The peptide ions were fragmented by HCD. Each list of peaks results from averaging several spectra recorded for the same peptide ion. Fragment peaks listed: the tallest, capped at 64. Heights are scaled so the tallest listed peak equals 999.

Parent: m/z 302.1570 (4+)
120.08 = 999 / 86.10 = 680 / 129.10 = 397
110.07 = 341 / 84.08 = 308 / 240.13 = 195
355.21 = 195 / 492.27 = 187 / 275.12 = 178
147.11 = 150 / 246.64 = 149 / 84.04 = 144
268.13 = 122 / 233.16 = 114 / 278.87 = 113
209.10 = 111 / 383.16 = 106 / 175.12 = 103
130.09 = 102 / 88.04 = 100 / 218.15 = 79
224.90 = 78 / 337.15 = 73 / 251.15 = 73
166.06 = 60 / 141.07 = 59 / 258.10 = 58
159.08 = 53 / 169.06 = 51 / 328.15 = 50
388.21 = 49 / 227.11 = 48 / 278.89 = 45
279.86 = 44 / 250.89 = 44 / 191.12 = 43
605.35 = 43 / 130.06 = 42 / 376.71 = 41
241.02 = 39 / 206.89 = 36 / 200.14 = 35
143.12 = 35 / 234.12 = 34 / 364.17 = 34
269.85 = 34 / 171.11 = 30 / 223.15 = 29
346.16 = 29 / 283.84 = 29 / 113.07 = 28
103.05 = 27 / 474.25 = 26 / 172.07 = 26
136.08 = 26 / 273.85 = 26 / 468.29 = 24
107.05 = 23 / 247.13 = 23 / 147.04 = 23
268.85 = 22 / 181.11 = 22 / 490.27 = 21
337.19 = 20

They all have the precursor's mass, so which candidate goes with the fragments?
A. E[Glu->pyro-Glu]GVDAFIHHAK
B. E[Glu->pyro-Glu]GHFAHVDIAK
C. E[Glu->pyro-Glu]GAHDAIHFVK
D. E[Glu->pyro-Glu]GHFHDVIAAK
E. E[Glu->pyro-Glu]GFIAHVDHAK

Best fit: A
b and y ions with a match: 10 for A, 3 for B, 2 for C, 3 for D and 4 for E.

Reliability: very high, 99%
What each peak is:
84.04: a1
84.08: K-NH3 immonium
86.10: L/I immonium
88.04: D immonium
110.07: H immonium
120.08: F immonium
129.10: y1-H2O
130.09: y1-NH3
141.07: a2
147.11: y1
169.06: b2
181.11: int(HA-CO)
200.14: y2-H2O
209.10: int(HA)
218.15: y2
223.15: int(IH-CO)
240.13: a3
246.64: y4++
247.13: int(HH-CO)
251.15: int(IH)
268.13: b3
275.12: int(HH)
337.19: y3-H2O
346.16: int(HHA)
355.21: y3
376.71: y6++
383.16: b4
388.21: int(IHH)
474.25: y4-H2O
492.27: y4
605.35: y5